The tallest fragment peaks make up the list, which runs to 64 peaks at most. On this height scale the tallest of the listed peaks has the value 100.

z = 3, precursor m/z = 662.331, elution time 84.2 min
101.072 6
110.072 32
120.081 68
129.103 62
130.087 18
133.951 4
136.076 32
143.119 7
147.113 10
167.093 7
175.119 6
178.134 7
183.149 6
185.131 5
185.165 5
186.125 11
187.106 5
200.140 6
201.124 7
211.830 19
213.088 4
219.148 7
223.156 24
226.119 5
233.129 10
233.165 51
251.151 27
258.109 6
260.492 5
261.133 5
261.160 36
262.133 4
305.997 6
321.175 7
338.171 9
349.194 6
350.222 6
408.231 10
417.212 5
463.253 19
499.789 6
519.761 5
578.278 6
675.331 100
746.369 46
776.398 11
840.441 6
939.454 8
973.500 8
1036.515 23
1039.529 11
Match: LFFVTDAAM[Oxidation]NLAPDTNTK (90%)
Modified residues: oxidation on M9
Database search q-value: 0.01
From protein: Phosphate butyryltransferase (ptb, Q18CK4)
Species: Clostridioides difficile
Measured neutral mass: 1983.971 Da
Order not shown by the fragments: L1-F2, V4-M9, N10-L11, T15-T17
Identified fragments:
101.072 6 unassigned
110.072 32 unassigned
120.081 68 imm(F)
129.103 62 y1-H2O
130.087 18 y1-NH3
133.951 4 unassigned
136.076 32 unassigned
143.119 7 unassigned
147.113 10 y1
167.093 7 unassigned
175.119 6 unassigned
178.134 7 unassigned
183.149 6 unassigned
185.131 5 internal LA
185.165 5 unassigned
186.125 11 unassigned
187.106 5 unassigned
200.140 6 unassigned
201.124 7 internal VT
211.830 19 unassigned
213.088 4 internal PD
219.148 7 unassigned
223.156 24 unassigned
226.119 5 unassigned
233.129 10 unassigned
233.165 51 a2
251.151 27 unassigned
258.109 6 internal DAA
260.492 5 unassigned
261.133 5 unassigned
261.160 36 b2
262.133 4 unassigned
305.997 6 unassigned
321.175 7 unassigned
338.171 9 y6²⁺
349.194 6 unassigned
350.222 6 unassigned
408.231 10 b3
417.212 5 unassigned
463.253 19 y4
499.789 6 unassigned
519.761 5 unassigned
578.278 6 y5
675.331 100 y6
746.369 46 y7
776.398 11 b7-H2O
840.441 6 unassigned
939.454 8 unassigned
973.500 8 y9
1036.515 23 unassigned
1039.529 11 unassigned

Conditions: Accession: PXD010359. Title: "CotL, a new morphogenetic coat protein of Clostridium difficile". The specimen is from Clostridioides difficile 630. Experimental condition: strain: 630; material: spores; extract: total spore proteins, urea 8 M. Peptides were generated by digestion with trypsin. Instrument = Q Exactive HF; fragmentation = HCD.